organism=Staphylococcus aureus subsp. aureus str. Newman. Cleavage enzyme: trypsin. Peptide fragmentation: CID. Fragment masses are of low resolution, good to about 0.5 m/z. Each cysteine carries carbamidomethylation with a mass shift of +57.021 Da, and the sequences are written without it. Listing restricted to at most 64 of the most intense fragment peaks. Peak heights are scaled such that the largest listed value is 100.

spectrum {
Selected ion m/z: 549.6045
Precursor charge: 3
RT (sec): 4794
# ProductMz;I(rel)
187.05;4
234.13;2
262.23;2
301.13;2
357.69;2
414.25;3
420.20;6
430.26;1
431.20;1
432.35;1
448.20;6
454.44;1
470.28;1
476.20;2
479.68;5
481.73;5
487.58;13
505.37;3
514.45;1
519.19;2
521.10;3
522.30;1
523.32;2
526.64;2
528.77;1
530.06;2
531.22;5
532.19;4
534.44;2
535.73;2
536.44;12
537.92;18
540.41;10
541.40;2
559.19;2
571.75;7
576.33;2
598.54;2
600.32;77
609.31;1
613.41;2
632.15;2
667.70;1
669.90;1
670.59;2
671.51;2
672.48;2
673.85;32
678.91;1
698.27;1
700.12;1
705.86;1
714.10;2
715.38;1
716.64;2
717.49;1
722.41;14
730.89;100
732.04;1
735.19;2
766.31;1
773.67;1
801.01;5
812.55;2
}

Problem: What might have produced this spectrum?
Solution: GENFGALMITHYQR[Label:13C(6)15N(4)]
Reliability: 0.99

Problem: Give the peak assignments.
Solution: 730.89 y12++, 600.32 y10++, 673.85 y11++, 487.58 y12+++, 536.44 y8++, 571.75 y9++, 448.20 b4, 479.68 y7++, 187.05 b2, 505.37 b5, 414.25 y6++, 301.13 b3

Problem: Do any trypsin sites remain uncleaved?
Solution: No missed sites.